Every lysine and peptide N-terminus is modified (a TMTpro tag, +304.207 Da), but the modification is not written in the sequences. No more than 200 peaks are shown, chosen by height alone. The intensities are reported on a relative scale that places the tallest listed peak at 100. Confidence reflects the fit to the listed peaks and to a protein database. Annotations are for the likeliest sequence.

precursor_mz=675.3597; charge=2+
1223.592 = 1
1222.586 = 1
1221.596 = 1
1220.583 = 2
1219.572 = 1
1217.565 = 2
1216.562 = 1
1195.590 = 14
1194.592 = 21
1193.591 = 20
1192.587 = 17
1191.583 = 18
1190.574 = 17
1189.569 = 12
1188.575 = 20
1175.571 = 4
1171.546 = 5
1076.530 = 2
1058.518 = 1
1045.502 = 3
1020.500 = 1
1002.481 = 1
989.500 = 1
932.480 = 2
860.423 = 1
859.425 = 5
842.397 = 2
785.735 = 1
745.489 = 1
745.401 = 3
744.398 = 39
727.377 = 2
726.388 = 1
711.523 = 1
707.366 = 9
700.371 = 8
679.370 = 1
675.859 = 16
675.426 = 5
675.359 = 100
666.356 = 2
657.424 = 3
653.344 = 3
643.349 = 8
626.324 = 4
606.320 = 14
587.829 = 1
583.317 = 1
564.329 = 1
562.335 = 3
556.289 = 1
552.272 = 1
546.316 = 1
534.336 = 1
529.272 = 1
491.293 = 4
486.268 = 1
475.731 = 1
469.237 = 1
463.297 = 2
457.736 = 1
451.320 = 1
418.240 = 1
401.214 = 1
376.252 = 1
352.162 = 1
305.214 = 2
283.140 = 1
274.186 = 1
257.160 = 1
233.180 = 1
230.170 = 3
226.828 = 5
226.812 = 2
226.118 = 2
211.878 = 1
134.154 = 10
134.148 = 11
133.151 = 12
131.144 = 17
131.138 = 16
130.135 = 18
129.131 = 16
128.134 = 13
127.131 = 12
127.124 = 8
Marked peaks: 127.124 -> tag reporter; 127.131 -> tag reporter; 128.134 -> tag reporter; 129.131 -> tag reporter; 130.135 -> tag reporter; 131.138 -> tag reporter; 131.144 -> tag reporter; 133.151 -> tag reporter; 134.148 -> tag reporter; 134.154 -> tag reporter; 257.160 -> y2-NH3; 274.186 -> y2; 283.140 -> int PQG; 305.214 -> cleaved tag; 401.214 -> y4-NH3; 418.240 -> y4; 463.297 -> a1; 469.237 -> int PQGSV; 491.293 -> b1; 529.272 -> y5-NH3; 606.320 -> b2; 626.324 -> y6-NH3; 643.349 -> y6; 666.356 -> parent-H2O++; 675.359 -> parent++; 675.859 -> parent++ M+1; 679.370 -> a3; 707.366 -> b3; 726.388 -> y7-H2O; 727.377 -> y7-NH3; 744.398 -> y7; 745.401 -> y7 M+1; 842.397 -> y8-NH3; 859.425 -> y8; 860.423 -> y8 M+1; 932.480 -> b5; 989.500 -> b6; 1058.518 -> b7-H2O; 1076.530 -> b7
Candidate: WDTPQGSVR
Estimated probability: 99%
Other contenders: none
Mods: only the fixed ones | Formula: C53[13C]7H93N15[15N]2O18 | Theoretical neutral mass: 1348.7060 Da | Explained intensity: 63% | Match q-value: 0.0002 | Organism: Bdellovibrio bacteriovorus | Order not shown by the fragments: P4-Q5, V8-R9

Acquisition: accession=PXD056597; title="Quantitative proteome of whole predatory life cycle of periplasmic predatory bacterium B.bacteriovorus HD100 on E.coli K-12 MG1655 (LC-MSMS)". Sample origin: Bdellovibrio bacteriovorus HD100. Sample details: strain: HD100 and K-12 MG1655; material: cell pellet; genotype: wild type; medium: Ca/HEPES buffer. The proteins had been digested by trypsin. The data come from Orbitrap Fusion Lumos.